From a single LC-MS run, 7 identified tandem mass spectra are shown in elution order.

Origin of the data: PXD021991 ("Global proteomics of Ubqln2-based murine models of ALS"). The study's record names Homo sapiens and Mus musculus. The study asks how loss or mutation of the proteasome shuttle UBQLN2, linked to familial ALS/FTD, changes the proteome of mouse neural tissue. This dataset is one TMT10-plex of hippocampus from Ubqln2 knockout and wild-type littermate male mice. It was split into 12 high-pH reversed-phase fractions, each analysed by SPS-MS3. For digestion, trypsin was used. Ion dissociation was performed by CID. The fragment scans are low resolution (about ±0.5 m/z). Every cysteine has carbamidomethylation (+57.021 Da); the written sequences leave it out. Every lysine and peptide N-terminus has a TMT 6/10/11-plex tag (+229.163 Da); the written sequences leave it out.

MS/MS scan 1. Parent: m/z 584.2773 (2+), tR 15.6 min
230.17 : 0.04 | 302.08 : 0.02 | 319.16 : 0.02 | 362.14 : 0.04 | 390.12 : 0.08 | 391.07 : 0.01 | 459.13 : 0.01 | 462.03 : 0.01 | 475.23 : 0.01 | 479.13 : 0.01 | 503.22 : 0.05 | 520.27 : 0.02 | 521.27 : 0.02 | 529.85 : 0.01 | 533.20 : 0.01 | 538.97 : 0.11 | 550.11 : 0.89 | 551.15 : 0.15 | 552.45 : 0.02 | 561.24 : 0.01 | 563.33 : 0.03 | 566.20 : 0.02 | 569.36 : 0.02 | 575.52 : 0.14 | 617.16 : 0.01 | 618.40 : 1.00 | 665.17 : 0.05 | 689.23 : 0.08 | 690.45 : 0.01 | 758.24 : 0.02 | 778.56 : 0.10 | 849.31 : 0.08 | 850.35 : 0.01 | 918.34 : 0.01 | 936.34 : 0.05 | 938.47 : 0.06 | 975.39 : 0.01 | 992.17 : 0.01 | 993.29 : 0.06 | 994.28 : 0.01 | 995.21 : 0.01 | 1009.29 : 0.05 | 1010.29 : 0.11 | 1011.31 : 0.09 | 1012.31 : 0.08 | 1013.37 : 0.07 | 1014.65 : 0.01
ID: CLN[+0.9840]ACSGR (almost certain)
Share of listed intensity explained: 72%; Bonds covered: 7 of 7; Observed mass: 1166.540 Da
Peak identities: 550.11 y5, 665.17 y6, 390.12 b1, 503.22 b2, 618.40 b3, 689.23 b4, 849.31 b5, 936.34 b6, 993.29 b7, 302.08 y3-NH3, 362.14 a1, 575.52 prec-H2O^2, 391.07 b1 M+1, 551.15 y5 M+1, 850.35 b5 M+1, 994.28 b7 M+1

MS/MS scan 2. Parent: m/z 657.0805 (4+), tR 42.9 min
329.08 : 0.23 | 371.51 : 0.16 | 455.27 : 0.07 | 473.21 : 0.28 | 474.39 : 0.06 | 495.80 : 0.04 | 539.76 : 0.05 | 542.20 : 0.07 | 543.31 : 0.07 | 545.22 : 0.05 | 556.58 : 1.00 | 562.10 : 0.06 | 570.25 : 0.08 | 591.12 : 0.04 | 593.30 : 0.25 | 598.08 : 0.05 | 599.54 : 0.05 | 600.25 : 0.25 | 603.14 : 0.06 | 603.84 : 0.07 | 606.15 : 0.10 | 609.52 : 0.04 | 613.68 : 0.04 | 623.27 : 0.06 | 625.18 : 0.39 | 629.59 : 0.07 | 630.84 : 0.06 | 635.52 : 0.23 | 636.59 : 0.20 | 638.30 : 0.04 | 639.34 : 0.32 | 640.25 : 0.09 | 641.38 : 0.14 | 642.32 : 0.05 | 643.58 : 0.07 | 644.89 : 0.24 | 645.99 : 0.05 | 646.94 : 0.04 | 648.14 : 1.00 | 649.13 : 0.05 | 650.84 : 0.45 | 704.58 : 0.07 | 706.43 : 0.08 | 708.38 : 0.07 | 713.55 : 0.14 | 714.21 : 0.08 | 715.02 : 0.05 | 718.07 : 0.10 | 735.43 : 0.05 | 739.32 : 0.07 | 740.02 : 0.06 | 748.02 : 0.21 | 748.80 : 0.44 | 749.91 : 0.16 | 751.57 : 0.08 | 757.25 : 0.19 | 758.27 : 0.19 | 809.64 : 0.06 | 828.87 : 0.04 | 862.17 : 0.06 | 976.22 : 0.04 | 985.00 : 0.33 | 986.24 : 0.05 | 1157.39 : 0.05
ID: AM[+15.9949]GDEDSGDSDTSPKPSPK at M+1 (highly likely)
Share of listed intensity explained: 30%; Bonds covered: 7 of 18; Observed mass: 2624.293 Da (M+1 peak)
Peak identities: 473.21 y2, 329.08 y4^2, 556.58 y6^2, 600.25 y7^2, 650.84 y8^2, 751.57 y10^2, 606.15 b10^2, 713.55 b12^2, 757.25 b13^2, 455.27 y2-H2O, 474.39 y2 M+1

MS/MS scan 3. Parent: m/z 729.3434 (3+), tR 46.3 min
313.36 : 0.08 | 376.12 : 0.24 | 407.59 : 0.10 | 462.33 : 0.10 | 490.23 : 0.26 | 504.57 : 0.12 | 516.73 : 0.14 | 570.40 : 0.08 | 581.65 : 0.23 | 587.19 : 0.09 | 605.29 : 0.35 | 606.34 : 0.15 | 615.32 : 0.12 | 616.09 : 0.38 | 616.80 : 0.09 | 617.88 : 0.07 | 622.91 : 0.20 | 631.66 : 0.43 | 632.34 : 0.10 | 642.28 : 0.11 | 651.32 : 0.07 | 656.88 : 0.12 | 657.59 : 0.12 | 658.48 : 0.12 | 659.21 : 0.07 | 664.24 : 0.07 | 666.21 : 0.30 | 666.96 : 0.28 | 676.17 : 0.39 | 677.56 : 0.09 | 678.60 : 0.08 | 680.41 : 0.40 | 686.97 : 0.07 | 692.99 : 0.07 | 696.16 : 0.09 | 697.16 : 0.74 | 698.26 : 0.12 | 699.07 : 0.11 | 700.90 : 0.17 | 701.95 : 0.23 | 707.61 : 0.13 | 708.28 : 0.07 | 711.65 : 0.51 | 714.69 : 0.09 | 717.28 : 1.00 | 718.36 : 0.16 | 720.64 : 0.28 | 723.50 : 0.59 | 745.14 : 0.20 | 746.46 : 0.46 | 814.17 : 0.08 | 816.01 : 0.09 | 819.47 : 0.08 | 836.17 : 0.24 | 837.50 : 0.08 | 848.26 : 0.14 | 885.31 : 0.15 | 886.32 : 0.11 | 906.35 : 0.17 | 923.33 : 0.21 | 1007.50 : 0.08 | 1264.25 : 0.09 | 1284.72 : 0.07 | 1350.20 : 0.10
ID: GPGCNVAM[+15.9949]ETSCADNK at M+1 (almost certain)
Share of listed intensity explained: 44%; Bonds covered: 10 of 15; Observed mass: 2185.008 Da (M+1 peak)
Peak identities: 376.12 y1, 490.23 y2, 605.29 y3, 676.17 y4, 836.17 y5, 923.33 y6, 462.33 y6^2, 814.17 b6, 885.31 b7, 516.73 b8^2, 581.65 b9^2, 631.66 b10^2, 848.26 b14^2, 587.19 y3-H2O, 659.21 y4-NH3, 906.35 y6-NH3, 1007.50 y7-NH3, 697.16 b5-H2O, 622.91 b10-H2O^2, 666.21 b11-H2O^2, 746.46 b12-H2O^2, 606.34 y3 M+1, 698.26 b5-H2O M+1, 886.32 b7 M+1

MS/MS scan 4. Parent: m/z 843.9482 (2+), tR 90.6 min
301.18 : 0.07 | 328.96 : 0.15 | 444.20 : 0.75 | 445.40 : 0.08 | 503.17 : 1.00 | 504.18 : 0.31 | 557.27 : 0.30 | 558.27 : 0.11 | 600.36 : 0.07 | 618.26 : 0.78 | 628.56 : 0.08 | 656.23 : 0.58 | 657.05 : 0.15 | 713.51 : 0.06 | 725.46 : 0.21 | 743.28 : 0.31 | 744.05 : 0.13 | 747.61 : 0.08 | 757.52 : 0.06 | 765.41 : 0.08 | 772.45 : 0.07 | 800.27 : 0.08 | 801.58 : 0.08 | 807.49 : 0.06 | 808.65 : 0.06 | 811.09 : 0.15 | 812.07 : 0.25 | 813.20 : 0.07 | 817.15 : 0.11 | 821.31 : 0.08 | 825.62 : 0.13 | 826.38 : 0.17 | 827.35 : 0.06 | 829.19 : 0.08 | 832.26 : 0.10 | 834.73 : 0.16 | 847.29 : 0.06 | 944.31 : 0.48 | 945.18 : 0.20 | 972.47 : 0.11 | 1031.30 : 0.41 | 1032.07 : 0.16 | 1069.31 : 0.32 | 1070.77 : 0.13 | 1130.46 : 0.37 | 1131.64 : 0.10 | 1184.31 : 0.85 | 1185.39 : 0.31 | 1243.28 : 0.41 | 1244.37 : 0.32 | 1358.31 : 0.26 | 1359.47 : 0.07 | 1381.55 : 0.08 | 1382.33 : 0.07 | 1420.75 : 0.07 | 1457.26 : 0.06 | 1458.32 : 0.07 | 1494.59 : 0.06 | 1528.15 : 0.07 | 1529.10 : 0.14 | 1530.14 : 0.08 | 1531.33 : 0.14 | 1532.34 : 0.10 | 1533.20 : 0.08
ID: VDIVSPGGDN[+0.9840]AGSLR (almost certain)
Share of listed intensity explained: 74%; Bonds covered: 8 of 14; Protein match: G protein-regulated inducer of neurite outgrowth 1 (Gprin1, Q3UNH4); Observed mass: 1685.882 Da
Peak identities: 503.17 y5, 618.26 y6, 847.29 y9, 944.31 y10, 1031.30 y11, 1130.46 y12, 1243.28 y13, 1358.31 y14, 328.96 b1, 444.20 b2, 557.27 b3, 656.23 b4, 743.28 b5, 1069.31 b9, 1184.31 b10, 829.19 y9-H2O, 725.46 b5-H2O, 1381.55 b13-H2O, 1494.59 b14-H2O, 301.18 a1, 834.73 prec-H2O^2, 445.40 b2 M+1, 504.18 y5 M+1, 558.27 b3 M+1, 657.05 b4 M+1, 945.18 y10 M+1, 1131.64 y12 M+1, 1185.39 b10 M+1, 1244.37 y13 M+1, 1359.47 y14 M+1

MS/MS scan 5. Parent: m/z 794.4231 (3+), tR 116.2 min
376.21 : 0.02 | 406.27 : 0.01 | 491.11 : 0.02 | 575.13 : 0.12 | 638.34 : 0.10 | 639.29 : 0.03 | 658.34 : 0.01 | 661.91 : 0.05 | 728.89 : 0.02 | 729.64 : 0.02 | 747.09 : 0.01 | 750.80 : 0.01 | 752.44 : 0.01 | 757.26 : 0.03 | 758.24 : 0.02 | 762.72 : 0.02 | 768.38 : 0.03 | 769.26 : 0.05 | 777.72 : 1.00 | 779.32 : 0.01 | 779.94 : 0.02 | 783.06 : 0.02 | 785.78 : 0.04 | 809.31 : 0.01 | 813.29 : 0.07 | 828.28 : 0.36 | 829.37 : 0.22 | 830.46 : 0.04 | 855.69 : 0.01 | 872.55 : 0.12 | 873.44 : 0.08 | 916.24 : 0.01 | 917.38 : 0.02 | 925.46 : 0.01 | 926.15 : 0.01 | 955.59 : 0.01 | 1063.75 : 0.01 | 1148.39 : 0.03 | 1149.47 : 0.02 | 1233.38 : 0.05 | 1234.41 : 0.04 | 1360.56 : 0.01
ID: QGQDVAPPPNPGDQIFN[+0.9840]K (highly likely)
Share of listed intensity explained: 80%; Bonds covered: 5 of 17; Observed mass: 2380.247 Da
Peak identities: 491.11 y2, 638.34 y3, 1148.39 y8, 575.13 y8^2, 777.72 y12^2, 813.29 y13^2, 757.26 b5, 828.28 b6, 1233.38 b10, 872.55 b15^2, 768.38 y12-H2O^2, 639.29 y3 M+1, 758.24 b5 M+1, 829.37 b6 M+1, 1149.47 y8 M+1, 1234.41 b10 M+1

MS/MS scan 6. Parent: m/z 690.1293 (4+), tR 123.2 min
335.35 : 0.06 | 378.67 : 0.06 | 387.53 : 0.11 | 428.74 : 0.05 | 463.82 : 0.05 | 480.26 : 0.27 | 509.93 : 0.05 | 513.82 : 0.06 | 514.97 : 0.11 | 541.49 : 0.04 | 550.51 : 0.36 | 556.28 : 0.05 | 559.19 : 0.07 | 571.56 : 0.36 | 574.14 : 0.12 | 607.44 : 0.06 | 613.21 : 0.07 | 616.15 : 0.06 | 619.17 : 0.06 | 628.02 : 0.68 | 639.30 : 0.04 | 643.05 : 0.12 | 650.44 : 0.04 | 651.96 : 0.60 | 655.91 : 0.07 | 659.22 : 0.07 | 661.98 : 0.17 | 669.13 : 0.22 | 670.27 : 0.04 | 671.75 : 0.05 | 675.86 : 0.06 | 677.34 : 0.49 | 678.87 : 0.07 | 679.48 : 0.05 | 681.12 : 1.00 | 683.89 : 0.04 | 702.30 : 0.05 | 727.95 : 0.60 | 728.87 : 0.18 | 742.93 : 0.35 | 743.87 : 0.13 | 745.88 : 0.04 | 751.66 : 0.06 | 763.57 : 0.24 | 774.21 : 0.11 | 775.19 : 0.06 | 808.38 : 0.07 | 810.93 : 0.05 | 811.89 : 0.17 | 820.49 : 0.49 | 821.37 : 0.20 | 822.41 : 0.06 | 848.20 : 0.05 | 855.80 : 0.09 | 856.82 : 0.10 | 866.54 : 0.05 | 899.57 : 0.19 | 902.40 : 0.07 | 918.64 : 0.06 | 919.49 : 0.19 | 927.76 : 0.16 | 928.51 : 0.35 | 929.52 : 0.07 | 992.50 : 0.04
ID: SLGSLSQGSANATVLDVAQTGGHK at M+1 (almost certain)
Share of listed intensity explained: 49%; Bonds covered: 10 of 23; Protein match: Rap guanine nucleotide exchange factor 2 (Rapgef2, Q8CHG7); Observed mass: 2756.488 Da (M+1 peak)
Peak identities: 628.02 y10^2, 677.34 y11^2, 727.95 y12^2, 763.57 y13^2, 820.49 y14^2, 855.80 y15^2, 899.57 y16^2, 927.76 y17^2, 574.14 b4, 774.21 b6, 387.53 b6^2, 902.40 b7, 480.26 b8^2, 651.96 b12^2, 669.13 b5-H2O, 742.93 b14-H2O^2, 856.82 b16-H2O^2, 670.27 b5-H2O M+1, 775.19 b6 M+1

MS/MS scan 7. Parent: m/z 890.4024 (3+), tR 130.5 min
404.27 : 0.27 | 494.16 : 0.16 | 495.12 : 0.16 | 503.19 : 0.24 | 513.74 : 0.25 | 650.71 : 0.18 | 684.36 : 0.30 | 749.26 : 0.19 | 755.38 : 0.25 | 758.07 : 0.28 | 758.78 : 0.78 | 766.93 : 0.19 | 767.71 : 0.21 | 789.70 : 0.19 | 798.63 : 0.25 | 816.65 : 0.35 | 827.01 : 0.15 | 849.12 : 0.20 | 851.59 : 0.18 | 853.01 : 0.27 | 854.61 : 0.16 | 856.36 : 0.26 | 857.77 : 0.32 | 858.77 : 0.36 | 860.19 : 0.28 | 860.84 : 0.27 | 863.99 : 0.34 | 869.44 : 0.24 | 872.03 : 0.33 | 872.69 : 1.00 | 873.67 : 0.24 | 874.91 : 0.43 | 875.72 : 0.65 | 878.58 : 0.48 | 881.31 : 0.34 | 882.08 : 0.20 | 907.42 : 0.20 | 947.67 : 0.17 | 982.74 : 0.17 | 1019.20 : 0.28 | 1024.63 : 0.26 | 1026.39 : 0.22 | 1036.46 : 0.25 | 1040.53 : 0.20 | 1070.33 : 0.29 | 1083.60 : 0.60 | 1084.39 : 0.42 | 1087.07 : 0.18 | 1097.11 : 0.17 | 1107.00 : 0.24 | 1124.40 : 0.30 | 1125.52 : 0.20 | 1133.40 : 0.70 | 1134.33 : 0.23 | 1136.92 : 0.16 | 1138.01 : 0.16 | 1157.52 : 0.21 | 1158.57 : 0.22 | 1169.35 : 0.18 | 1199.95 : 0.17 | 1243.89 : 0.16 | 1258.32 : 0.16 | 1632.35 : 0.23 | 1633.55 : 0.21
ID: TYMSENAMGSTMVEEQFVGGDR at M+1 (highly likely)
Share of listed intensity explained: 31%; Bonds covered: 11 of 21; Protein match: GPI-anchor transamidase component GPAA1 (Gpaa1, Q9WTK3); Observed mass: 2668.185 Da (M+1 peak)
Peak identities: 404.27 y4, 503.19 y5, 907.42 y8, 1036.46 y9, 684.36 y12^2, 857.77 y16^2, 1169.35 y21^2, 494.16 b2, 1026.39 b7, 1157.52 b8, 767.71 b12^2, 816.65 b13^2, 881.31 b14^2, 1083.60 b17^2, 1133.40 b18^2, 872.69 b14-H2O^2